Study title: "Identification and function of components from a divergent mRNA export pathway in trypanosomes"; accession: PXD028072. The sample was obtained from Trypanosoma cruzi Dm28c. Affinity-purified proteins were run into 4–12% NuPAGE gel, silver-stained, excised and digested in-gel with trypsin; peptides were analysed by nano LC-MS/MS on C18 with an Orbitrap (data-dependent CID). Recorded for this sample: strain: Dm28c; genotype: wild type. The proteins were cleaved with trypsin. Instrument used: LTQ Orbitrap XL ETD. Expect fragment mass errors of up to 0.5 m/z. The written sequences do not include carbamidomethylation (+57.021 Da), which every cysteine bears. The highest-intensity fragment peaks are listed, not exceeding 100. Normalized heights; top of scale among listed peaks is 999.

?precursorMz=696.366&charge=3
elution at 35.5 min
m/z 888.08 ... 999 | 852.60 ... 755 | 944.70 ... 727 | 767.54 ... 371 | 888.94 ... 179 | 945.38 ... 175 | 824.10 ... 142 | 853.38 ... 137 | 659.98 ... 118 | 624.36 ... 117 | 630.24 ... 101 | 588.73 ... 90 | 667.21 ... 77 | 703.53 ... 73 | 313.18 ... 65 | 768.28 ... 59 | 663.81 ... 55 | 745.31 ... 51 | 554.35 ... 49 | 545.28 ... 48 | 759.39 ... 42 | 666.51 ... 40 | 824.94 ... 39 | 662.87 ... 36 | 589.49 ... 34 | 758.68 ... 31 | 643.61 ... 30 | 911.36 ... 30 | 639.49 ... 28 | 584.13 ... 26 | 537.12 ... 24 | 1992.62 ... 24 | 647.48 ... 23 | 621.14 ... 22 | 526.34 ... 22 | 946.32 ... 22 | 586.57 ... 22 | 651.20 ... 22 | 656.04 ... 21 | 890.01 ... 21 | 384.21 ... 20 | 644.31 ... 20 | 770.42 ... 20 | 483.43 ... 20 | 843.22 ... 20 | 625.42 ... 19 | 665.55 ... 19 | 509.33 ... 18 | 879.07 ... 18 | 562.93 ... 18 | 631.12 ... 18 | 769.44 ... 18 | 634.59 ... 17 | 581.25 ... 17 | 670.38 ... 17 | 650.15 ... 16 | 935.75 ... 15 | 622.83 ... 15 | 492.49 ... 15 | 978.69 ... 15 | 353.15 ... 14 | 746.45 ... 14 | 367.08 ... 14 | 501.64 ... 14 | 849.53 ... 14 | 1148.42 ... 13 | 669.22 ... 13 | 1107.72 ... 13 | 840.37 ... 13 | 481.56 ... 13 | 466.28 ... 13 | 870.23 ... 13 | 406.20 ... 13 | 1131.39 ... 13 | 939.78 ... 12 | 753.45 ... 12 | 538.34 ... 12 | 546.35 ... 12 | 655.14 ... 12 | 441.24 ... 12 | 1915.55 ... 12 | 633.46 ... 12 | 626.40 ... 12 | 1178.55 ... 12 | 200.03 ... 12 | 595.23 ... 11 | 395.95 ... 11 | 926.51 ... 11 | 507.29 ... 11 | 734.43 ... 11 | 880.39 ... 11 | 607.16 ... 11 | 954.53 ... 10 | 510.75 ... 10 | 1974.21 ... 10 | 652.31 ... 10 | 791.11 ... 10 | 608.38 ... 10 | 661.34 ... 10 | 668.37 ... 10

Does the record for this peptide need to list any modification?
Modifications to report: none.

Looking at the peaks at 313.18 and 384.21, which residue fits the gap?
Gap: 71.03 | Match: alanine (A) | Residue mass: 71.04

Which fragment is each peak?
745.31 = y7 | 545.28 = y10 2+ | 588.73 = y11 2+ | 624.36 = y12 2+ | 659.98 = y13 2+ | 703.53 = y14 2+ | 767.54 = y15 2+ | 824.10 = y16 2+ | 852.60 = y17 2+ | 888.08 = y18 2+ | 944.70 = y19 2+ | 313.18 = b3 | 384.21 = b4 | 554.35 = b6 | 911.36 = b10 | 662.87 = b14-H2O 2+ | 526.34 = a6 | 630.24 = y19 3+ or y6-H2O | 746.45 = y7 13C

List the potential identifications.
{"AQIAGLQSAASSTRPTPSSTR": "very high, 99%"}

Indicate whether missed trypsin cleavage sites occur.
No site was missed.

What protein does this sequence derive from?
Hook complex protein, conserved (C4B63_43g202, A0A2V2V7B4), residues 801 to 821 (other genes whose proteins hold it: 4).

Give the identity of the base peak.
m/z 888.08, ion y18 2+, the last 18 residues (AGLQSAASSTRPTPSSTR), charge 2+.

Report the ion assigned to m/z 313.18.
The signal at m/z 313.18 is annotated b3: the first 3 residues (AQI), charge 1+.